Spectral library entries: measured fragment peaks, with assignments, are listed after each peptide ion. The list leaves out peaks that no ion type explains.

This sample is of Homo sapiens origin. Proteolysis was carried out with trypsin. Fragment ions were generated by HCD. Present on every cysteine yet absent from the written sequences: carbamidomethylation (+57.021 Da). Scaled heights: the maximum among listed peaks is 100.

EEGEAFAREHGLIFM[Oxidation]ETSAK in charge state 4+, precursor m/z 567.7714
(120.081) 100 "imm F"
(654.801) 68 "b12-18^2+"
(711.343) 56 "b13-18^2+"
(598.260) 54 "b11-18^2+"
(535.270) 52 "y5"
(129.102) 48 "y1-18"
(147.113) 44 "y1"
(187.071) 36 "internal-EG"
(406.230) 34 "y4"
(102.055) 34 "a1"
(241.082) 33 "b2-18"
(305.182) 26 "y3"
(682.307) 26 "y6"
(829.376) 26 "y7"
(130.086) 26 "y1-17"
(765.376) 25 "y7-64"
(231.096) 22 "a2"
(218.149) 19 "y2"
(110.071) 18 "imm H"
(618.310) 18 "y6-64"
(569.749) 17 "b10-18^2+"
(517.262) 17 "y5-18"
(878.457) 15 "y8-64"
(784.880) 15 "b14-18^2+"
(670.665) 15 "y18^3+"
(159.076) 14 "internal-SA"
(427.147) 10 "b4-18"
(607.263) 10 "b11^2+"
(258.107) 9 "internal-GEA"
(942.463) 8 "y8"
(415.191) 8 "y7^2+"
(141.066) 7 "internal-SA-18"
Match confidence: very high

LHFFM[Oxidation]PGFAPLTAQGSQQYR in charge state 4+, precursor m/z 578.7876
(120.081) 100 "imm F"
(738.354) 99 "y6"
(183.150) 56 "internal-PL-28"
(692.324) 50 "b5"
(866.412) 44 "y7"
(294.181) 43 "internal-PLT-18"
(1038.499) 33 "y9"
(211.144) 32 "internal-PL"
(251.150) 31 "b2"
(545.288) 31 "b4"
(398.219) 30 "b3"
(101.071) 27 "imm Q"
(136.076) 25 "imm Y"
(849.387) 24 "y7-17"
(175.119) 24 "y1"
(466.242) 23 "y3"
(937.449) 22 "y8"
(594.300) 21 "y4"
(681.333) 21 "y5"
(302.150) 20 "internal-PGF"
(1064.502) 19 "b9"
(846.398) 18 "b7"
(155.082) 17 "internal-PG"
(423.702) 17 "b7^2+"
(110.072) 15 "imm H"
(312.192) 14 "internal-PLT"
(338.182) 13 "y2"
(169.097) 13 "internal-AP"
(373.187) 12 "internal-PGFA"
(848.400) 12 "y7-18"
(346.665) 11 "b5^2+"
(994.467) 11 "b8 isotope"
(993.466) 10 "b8"
(497.237) 9 "b8^2+"
(215.139) 9 "internal-LT"
(532.755) 6 "b9^2+"
(173.092) 6 "internal-TA"
(285.135) 6 "internal-HF"
(200.103) 5 "internal-AQ"
(145.097) 5 "internal-TA-28"
Match confidence: very high